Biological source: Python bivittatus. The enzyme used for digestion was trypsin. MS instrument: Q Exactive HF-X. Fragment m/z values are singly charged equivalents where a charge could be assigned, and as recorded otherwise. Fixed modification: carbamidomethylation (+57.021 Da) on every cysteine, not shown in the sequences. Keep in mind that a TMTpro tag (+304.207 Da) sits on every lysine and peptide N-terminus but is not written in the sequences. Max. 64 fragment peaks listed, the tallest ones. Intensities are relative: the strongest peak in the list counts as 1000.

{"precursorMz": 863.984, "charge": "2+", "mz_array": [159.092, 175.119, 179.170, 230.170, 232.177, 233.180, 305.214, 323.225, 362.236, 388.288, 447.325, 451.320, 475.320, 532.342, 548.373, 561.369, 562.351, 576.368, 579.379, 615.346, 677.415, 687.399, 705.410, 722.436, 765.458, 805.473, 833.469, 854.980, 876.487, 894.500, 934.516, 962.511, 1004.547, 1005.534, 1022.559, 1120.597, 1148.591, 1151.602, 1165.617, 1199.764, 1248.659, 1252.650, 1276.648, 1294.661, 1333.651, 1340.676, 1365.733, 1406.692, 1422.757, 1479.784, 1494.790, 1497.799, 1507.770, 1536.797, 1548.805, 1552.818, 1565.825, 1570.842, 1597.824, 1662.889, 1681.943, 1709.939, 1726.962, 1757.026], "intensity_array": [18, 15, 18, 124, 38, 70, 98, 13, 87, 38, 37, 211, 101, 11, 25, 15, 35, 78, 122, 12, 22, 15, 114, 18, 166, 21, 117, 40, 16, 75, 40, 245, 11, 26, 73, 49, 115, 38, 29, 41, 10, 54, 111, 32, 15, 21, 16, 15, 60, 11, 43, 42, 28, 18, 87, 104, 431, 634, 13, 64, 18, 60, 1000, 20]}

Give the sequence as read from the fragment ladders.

The neutral mass calculated from the precursor m/z 863.984 and charge 2+ is 1725.953 Da.

The y ions, taken from the C-terminus, build up from water plus a proton (19.018):
y1 451.320: +432.302 = K(+304.21)
y2 579.379: +128.059 = Q
y3 765.458: +186.079 = W
y4 894.500: +129.042 = E
y5 1022.559: +128.059 = Q
y6 1151.602: +129.043 = E
y7 1252.650: +101.048 = T
y8 1365.733: +113.083 = L/I
Difference between MH+ and the last y ion: 361.23 = G with the terminal +304.21

The b ladder begins at 1.007 (a proton) and is read from the N-terminus:
b1 362.236: +361.229 = G with the terminal +304.21
b2 475.320: +113.084 = L/I
b3 576.368: +101.048 = T
b4 705.410: +129.042 = E
b5 833.469: +128.059 = Q
b6 962.511: +129.042 = E
b7 1148.591: +186.080 = W
b8 1276.648: +128.057 = Q
Gap from the last b ion to MH+ - H2O: 432.30 = K(+304.21)

The sequence assigned to this spectrum is GLTEQEWQK, and its computed mass is 1725.955 Da. Note that the steps do not separate L from I.

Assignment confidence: confident, 99%
Peak annotations: 1726.962 (precursor); 962.511 (b6); 451.320 (y1); 765.458 (y3); 579.379 (y2); 833.469 (b5); 1148.591 (b7); 705.410 (b4); 1276.648 (b8); 475.320 (b2); 305.214 (whole tag); 362.236 (b1); 576.368 (b3); 894.500 (y4); 1022.559 (y5); 1252.650 (y7); 1120.597 (a7); 854.980 (precursor-H2O²⁺); 934.516 (a6); 1151.602 (y6); 447.325 (a2); 562.351 (y2-NH3); 1005.534 (y5-NH3); 548.373 (a3); 677.415 (a4); 805.473 (a5); 159.092 (W immonium); 1365.733 (y8); 876.487 (y4-H2O); 561.369 (y2-H2O); 687.399 (b4-H2O); 1004.547 (y5-H2O); 1248.659 (a8)